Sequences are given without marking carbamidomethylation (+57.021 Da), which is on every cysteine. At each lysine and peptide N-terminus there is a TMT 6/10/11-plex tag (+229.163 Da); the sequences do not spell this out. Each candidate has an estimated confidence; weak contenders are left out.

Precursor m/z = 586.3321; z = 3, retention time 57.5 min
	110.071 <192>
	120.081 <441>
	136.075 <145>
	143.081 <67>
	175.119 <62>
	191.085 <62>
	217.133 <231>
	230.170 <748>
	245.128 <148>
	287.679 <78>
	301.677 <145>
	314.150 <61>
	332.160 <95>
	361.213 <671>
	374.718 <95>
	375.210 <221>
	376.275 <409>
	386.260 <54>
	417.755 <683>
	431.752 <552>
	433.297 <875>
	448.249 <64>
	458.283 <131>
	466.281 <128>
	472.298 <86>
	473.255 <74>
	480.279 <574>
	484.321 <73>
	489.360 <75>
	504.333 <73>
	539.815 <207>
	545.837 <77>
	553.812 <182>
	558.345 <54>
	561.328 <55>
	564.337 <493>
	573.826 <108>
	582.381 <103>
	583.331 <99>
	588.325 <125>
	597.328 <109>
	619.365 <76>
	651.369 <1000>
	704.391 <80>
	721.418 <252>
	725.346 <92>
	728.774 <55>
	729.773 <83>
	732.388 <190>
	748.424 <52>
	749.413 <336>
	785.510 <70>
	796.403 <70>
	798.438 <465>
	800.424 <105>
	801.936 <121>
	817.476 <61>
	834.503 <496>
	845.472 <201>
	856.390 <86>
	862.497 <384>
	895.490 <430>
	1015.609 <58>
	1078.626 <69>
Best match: RESFLPFSMGK
How sure: 0.99
Also possible: none close
PTMs: only the fixed ones; Theoretical neutral mass: 1755.9748 Da; Error: -0.2 ppm; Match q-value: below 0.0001; Neutral mass: 1755.974 Da; Order not fixed by the main ion series: R1-S3
Interpreted peaks: y1 (376.28), y2 (433.30), y3 (564.34), y4 (651.37), y5 (798.44), y6 (895.49), y6(2+) (448.25), b3(2+) (301.68), b4 (749.41), b4(2+) (375.21), b5 (862.50), b5(2+) (431.75), b6(2+) (480.28), b7(2+) (553.81), b8(2+) (597.33), b4-NH3 (732.39), b5-NH3 (845.47), b8-H2O(2+) (588.33), a4 (721.42), a5 (834.50), int. PF-CO (217.13), int. PF (245.13), int. PFS-H2O (314.15), int. PFS (332.16), immonium F (120.08), intact tag (230.17)

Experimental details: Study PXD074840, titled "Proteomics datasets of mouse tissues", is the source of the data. The sample was sourced from Mus musculus. Experimental condition: strain: C57BL/6N; sex: male and female mixed in TMT set. The protease used was trypsin. Mass spectrometer: Orbitrap Exploris 240. Fragmentation method: HCD.